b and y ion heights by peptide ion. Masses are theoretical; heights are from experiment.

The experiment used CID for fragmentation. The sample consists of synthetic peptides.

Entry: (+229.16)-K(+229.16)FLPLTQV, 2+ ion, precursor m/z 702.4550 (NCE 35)
#1 246.145 (int. 4) y2
#2 347.193 (int. 7) y3
#3 472.820 (int. 16) b4++
#4 529.362 (int. 54) b5++
#5 557.329 (int. 58) y5
#6 579.886 (int. 72) b6++
#7 587.428 (int. 30) b1
#8 643.915 (int. 96) b7++
#9 670.413 (int. 5) y6
#10 734.497 (int. 25) b2
#11 817.482 (int. 2) y7
#12 847.581 (int. 100) b3
#13 1057.717 (int. 28) b5
#14 1158.765 (int. 21) b6

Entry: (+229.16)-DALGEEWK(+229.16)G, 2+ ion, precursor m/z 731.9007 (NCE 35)
#1 345.197 (int. 43) b1
#2 416.234 (int. 36) b2
#3 433.297 (int. 18) y2
#4 467.745 (int. 1) y6++
#5 529.318 (int. 45) b3
#6 586.340 (int. 23) b4
#7 619.377 (int. 53) y3
#8 694.385 (int. 100) b8++
#9 715.382 (int. 43) b5
#10 748.419 (int. 31) y4
#11 844.425 (int. 47) b6
#12 877.462 (int. 14) y5
#13 934.483 (int. 65) y6
#14 1030.504 (int. 13) b7
#15 1047.567 (int. 29) y7
#16 1118.604 (int. 48) y8

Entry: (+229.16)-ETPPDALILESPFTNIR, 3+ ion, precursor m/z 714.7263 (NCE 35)
#1 288.203 (int. 8) y2
#2 359.213 (int. 6) b1
#3 374.211 (int. 4) y6++
#4 402.246 (int. 8) y3
#5 417.727 (int. 4) y7++
#6 460.260 (int. 8) b2
#7 482.248 (int. 2) y8++
#8 503.294 (int. 11) y4
#9 538.790 (int. 17) y9++
#10 557.313 (int. 8) b3
#11 595.332 (int. 9) y10++
#12 650.362 (int. 19) y5
#13 687.393 (int. 28) y12++
#14 744.906 (int. 8) y13++
#15 747.415 (int. 100) y6
#16 769.393 (int. 15) b5
#17 834.447 (int. 98) y7
#18 840.430 (int. 25) b6
#19 841.959 (int. 13) y15++
#20 892.483 (int. 13) y16++
#21 953.514 (int. 36) b7
#22 963.489 (int. 59) y8
#23 1066.598 (int. 30) b8
#24 1076.573 (int. 26) y9
#25 1179.682 (int. 2) b9
#26 1189.658 (int. 6) y10
#27 1308.725 (int. 4) b10
#28 1395.757 (int. 4) b11

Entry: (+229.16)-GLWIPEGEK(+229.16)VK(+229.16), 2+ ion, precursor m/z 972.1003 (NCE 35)
#1 287.192 (int. 3) b1
#2 376.276 (int. 5) y1
#3 400.276 (int. 14) b2
#4 475.344 (int. 2) y2
#5 509.837 (int. 2) y5++
#6 586.355 (int. 47) b3
#7 622.884 (int. 13) y7++
#8 679.426 (int. 3) y8++
#9 699.439 (int. 39) b4
#10 734.932 (int. 3) b9++
#11 772.466 (int. 3) y9++
#12 784.466 (int. 5) b10++
#13 829.008 (int. 2) y10++
#14 832.602 (int. 9) y3
#15 925.534 (int. 8) b6
#16 1018.666 (int. 15) y5
#17 1111.599 (int. 4) b8
#18 1147.709 (int. 2) y6
#19 1244.761 (int. 100) y7
#20 1357.846 (int. 11) y8
#21 1468.856 (int. 2) b9
#22 1543.925 (int. 6) y9
#23 1567.925 (int. 3) b10

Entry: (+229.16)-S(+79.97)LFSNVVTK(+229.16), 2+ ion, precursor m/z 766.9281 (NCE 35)
#1 376.276 (int. 55) y1
#2 395.255 (int. 2) y5++
#3 397.169 (int. 31) b1
#4 477.323 (int. 100) y2
#5 510.253 (int. 4) b2
#6 512.305 (int. 4) y7++
#7 568.847 (int. 2) y8++
#8 576.392 (int. 93) y3
#9 657.321 (int. 46) b3
#10 675.460 (int. 45) y4
#11 744.353 (int. 8) b4
#12 789.503 (int. 49) y5
#13 858.396 (int. 30) b5
#14 876.535 (int. 91) y6
#15 957.464 (int. 39) b6
#16 1023.604 (int. 78) y7
#17 1056.533 (int. 32) b7
#18 1136.688 (int. 70) y8
#19 1157.581 (int. 3) b8

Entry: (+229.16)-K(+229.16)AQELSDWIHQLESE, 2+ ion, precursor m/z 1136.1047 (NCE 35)
#1 587.428 (int. 13) b1
#2 605.278 (int. 5) y5
#3 615.858 (int. 38) b7++
#4 658.465 (int. 4) b2
#5 678.825 (int. 5) y11++
#6 708.898 (int. 18) b8++
#7 742.337 (int. 35) y6
#8 743.346 (int. 9) y12++
#9 765.440 (int. 27) b9++
#10 786.524 (int. 7) b3
#11 807.376 (int. 8) y13++
#12 833.969 (int. 61) b10++
#13 842.894 (int. 35) y14++
#14 855.421 (int. 5) y7
#15 897.999 (int. 90) b11++
#16 915.566 (int. 18) b4
#17 954.541 (int. 61) b12++
#18 1019.062 (int. 100) b13++
#19 1028.651 (int. 17) b5
#20 1041.500 (int. 26) y8
#21 1062.578 (int. 19) b14++
#22 1115.682 (int. 7) b6
#23 1156.527 (int. 2) y9
#24 1230.709 (int. 94) b7
#25 1243.559 (int. 5) y10
#26 1356.643 (int. 5) y11
#27 1416.789 (int. 33) b8
#28 1485.686 (int. 2) y12
#29 1529.873 (int. 73) b9
#30 1666.932 (int. 11) b10
#31 1684.781 (int. 4) y14

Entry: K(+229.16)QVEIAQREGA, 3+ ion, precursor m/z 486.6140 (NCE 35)
#1 147.076 (int. 2) y2
#2 276.119 (int. 9) y3
#3 293.200 (int. 22) b3++
#4 316.162 (int. 7) y6++
#5 372.704 (int. 24) y7++
#6 414.263 (int. 67) b5++
#7 432.220 (int. 29) y4
#8 437.225 (int. 22) y8++
#9 449.782 (int. 78) b6++
#10 513.811 (int. 40) b7++
#11 550.788 (int. 4) y10++
#12 560.279 (int. 49) y5
#13 585.392 (int. 27) b3
#14 591.861 (int. 53) b8++
#15 631.316 (int. 56) y6
#16 656.383 (int. 100) b9++
#17 684.893 (int. 33) b10++
#18 714.435 (int. 20) b4
#19 744.400 (int. 31) y7
#20 827.519 (int. 2) b5
#21 873.442 (int. 9) y8